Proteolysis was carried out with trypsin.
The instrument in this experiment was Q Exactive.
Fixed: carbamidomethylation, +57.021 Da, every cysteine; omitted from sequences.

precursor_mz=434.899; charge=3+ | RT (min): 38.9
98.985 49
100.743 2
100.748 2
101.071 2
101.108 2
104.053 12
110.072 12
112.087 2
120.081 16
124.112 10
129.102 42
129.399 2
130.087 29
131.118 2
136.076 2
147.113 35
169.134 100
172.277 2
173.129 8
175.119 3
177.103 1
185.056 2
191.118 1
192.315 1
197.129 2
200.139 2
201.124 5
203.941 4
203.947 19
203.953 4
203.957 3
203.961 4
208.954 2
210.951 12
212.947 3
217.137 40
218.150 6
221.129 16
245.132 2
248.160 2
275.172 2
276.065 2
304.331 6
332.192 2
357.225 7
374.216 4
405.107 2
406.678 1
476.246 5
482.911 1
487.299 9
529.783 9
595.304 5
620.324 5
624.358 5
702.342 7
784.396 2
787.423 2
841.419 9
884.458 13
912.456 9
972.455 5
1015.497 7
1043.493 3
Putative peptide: LMSLRPEGSGGAK (confidence 99%)
Modified residues: none; Bonds covered: 8 of 12; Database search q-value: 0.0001; Measured neutral mass: 1301.675 Da; Residues the ladder does not order: S3-R5, P6-E7, G8-S9
Ions assigned: 101.11 [imm. K]; 104.05 [imm. M]; 112.09 [imm. R-NH3]; 129.10 [y1-H2O]; 130.09 [y1-NH3]; 147.11 [y1]; 200.14 [y2-H2O]; 201.12 [y2-NH3]; 217.14 [a2]; 218.15 [y2]; 245.13 [b2]; 275.17 [y3]; 332.19 [y4]; 357.23 [int. SLR]; 476.25 [y6]; 529.78 [y11 2+]; 595.30 [y12 2+]; 702.34 [y8]; 841.42 [y9-NH3]